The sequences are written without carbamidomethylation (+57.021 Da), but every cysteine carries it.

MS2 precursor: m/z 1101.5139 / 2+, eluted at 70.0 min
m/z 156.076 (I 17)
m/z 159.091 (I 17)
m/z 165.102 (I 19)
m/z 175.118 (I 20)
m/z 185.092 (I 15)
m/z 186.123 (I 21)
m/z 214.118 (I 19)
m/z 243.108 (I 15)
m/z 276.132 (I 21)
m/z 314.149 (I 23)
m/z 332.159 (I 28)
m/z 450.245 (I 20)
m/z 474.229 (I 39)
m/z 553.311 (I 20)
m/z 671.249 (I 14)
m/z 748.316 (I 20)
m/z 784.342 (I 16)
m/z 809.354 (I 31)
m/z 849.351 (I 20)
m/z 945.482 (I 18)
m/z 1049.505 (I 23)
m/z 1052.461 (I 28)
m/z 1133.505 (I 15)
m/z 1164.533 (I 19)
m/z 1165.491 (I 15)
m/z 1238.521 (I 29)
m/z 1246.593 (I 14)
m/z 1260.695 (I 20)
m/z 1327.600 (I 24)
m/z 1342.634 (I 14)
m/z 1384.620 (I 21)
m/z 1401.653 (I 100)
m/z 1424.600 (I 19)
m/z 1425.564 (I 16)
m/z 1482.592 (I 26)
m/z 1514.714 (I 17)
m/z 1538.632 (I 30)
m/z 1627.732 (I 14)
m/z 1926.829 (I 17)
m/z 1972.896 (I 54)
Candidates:
  WMAGNQLPSGCYANVGNLLH | tentative
Precursor neutral mass: 2201.013 Da
Labelled peaks: 1401.653 y(13); 1384.620 y(13)-NH3; 553.311 y(5); 159.091 imm W; 1514.714 y(14); 156.076 y(1); 784.342 b(7)-NH3; 243.108 int(AGN); 671.249 b(6)-NH3

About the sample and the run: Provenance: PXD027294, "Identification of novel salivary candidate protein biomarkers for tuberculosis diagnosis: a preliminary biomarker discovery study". The sample was sourced from Homo sapiens. Proteins were digested with trypsin. Fragmentation by HCD; spectra measured on Q Exactive.